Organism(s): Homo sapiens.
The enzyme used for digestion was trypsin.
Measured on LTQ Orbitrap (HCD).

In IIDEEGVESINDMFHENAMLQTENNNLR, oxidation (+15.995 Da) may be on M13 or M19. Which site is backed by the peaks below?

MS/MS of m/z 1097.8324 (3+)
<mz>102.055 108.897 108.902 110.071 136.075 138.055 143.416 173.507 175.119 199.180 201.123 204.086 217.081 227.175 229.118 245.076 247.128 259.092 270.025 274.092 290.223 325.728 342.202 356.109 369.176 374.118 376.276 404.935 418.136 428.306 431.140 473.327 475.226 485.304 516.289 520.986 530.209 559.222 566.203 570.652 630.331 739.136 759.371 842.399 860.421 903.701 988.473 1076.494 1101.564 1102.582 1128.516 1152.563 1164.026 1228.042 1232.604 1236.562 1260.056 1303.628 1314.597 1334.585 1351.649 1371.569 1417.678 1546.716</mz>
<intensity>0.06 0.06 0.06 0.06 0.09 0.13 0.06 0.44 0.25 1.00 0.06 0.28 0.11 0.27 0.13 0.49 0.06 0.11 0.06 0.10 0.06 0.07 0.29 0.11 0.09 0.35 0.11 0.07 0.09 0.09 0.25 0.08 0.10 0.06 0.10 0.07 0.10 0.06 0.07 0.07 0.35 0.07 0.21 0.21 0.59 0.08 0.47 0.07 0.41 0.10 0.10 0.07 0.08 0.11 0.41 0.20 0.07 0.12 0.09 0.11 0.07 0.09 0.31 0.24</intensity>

The modification is placed on M13, which gives IIDEEGVESINDM(ox)FHENAMLQTENNNLR. y10+ at 1232.604, y12+ at 1417.678 and y13+ at 1546.716: consistent with M13, not with M19.

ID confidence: high
Peak identities:
imm E 102.06
imm H 110.07
y1+ 175.12
a2+ 199.18
SI internal 201.12
ES internal 217.08
b2+ 227.18
ID internal 229.12
DE internal 245.08
EE internal 259.09
b3+ 342.20
DEE-H2O internal 356.11
DEE internal 374.12
DEEG internal 431.14
y4+ 516.29
y5+ 630.33
y6+ 759.37
y14++ 842.40
y7+ 860.42
y8+ 988.47
prec-CH4SO+++ 1076.49
y9+ 1101.56
y10+ 1232.60
y21-NH3++ 1260.06
y11+ 1303.63
b12+ 1314.60
y12+ 1417.68
y13+ 1546.72